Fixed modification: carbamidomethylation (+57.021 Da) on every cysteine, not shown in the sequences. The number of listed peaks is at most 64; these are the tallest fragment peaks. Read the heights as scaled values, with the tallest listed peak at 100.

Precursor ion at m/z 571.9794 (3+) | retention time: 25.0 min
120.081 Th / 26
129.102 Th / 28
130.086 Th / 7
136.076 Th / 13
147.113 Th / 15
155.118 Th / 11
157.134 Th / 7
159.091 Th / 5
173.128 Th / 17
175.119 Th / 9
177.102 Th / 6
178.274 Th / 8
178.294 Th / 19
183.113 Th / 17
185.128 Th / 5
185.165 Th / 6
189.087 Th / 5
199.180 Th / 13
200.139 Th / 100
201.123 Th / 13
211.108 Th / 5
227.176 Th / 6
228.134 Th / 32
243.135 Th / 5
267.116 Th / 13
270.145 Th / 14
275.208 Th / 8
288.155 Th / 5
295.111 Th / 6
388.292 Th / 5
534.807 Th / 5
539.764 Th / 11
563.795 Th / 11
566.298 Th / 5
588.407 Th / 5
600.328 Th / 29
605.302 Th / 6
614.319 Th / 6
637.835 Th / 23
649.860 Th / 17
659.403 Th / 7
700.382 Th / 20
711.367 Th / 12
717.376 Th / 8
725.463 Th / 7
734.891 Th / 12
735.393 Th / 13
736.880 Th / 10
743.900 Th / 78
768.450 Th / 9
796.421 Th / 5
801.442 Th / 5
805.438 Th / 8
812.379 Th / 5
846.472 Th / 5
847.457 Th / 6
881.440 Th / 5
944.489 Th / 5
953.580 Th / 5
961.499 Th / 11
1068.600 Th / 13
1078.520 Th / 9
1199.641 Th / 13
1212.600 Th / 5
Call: NLSTVMDDIHTVLKK (99%)
Theoretical neutral mass: 1712.9131 Da | Precursor mass error: +1.9 ppm | Intensity explained: 60% | Source protein: Cell division cycle and apoptosis regulator protein 1 (Ccar1, Q8CH18) | Location: 1113-1127 | Species: Mus musculus | Measured neutral mass: 1712.916 Da | Order taken from the database: N1-L2, D8-I9, T11-V12
Ion assignments:
129.102  y1-H2O
130.086  y1-NH3
147.113  y1
173.128  int LS-CO
183.113  int LS-H2O
189.087  int ST
200.139  a2
201.123  int LS
211.108  b2-NH3
228.134  b2
270.145  int STV-H2O
275.208  y2
288.155  int STV
388.292  y3
534.807  y9^2
566.298  parent-NH3^3
588.407  y5
600.328  y10^2
649.860  y11^2
700.382  y12^2
725.463  y6
734.891  y13-H2O^2
735.393  y13-NH3^2
743.900  y13^2
953.580  y8
1068.600  y9
1199.641  y10

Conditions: Source species: Mus musculus. Sample details: material: chromatoid body from testis; genotype: Smg6 germ-cell conditional knockout (Ngn3-Cre); extract: DDX4 immunoprecipitation (chromatoid body isolation). Cleaved with trypsin. Instrument used: LTQ Orbitrap Elite. Fragmentation used: HCD.